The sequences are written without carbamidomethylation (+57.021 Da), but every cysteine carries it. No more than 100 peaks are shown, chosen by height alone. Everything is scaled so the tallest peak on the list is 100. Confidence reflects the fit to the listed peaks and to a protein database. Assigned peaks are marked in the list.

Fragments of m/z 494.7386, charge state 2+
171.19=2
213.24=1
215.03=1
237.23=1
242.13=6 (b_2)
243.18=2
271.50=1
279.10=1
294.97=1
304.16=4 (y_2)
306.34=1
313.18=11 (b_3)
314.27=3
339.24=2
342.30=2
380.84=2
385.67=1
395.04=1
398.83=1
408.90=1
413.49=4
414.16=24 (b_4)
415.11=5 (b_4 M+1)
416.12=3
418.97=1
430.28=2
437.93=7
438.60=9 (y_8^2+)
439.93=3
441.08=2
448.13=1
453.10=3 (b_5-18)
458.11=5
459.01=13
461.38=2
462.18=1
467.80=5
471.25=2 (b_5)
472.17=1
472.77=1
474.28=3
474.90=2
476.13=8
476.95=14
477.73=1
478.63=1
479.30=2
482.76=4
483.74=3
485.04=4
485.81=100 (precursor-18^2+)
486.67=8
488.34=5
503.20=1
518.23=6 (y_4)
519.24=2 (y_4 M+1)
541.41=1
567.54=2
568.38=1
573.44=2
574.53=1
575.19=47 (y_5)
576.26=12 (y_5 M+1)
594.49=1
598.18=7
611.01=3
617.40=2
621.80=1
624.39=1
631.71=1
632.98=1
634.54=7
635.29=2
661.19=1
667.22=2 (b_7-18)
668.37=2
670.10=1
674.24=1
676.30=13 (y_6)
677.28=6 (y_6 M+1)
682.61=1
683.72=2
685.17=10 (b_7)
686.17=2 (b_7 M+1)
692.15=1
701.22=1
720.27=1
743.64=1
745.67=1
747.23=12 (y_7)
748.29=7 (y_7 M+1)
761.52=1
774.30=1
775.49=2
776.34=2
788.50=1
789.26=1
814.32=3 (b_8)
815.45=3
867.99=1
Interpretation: [Acetyl]-AQATGDVER
Estimated confidence: near certain
PTMs: acetylation on the N-terminus
Formula: C39H65N13O17
Calculated monoisotopic mass: 987.4621 Da
Backbone bonds with an ion: 7 of 8
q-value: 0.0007
Observed mass: 987.463 Da

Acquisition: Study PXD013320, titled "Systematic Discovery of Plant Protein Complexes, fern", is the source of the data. Sample organism: Ceratopteris richardii. Conditions of this sample: run type: fraction series; material: frond extract; extract: native extract, size exclusion chromatography. Proteins were proteolysed with trypsin. Instrument of acquisition: Orbitrap Fusion. Fragments were measured at unit resolution, so match them within 0.5 m/z.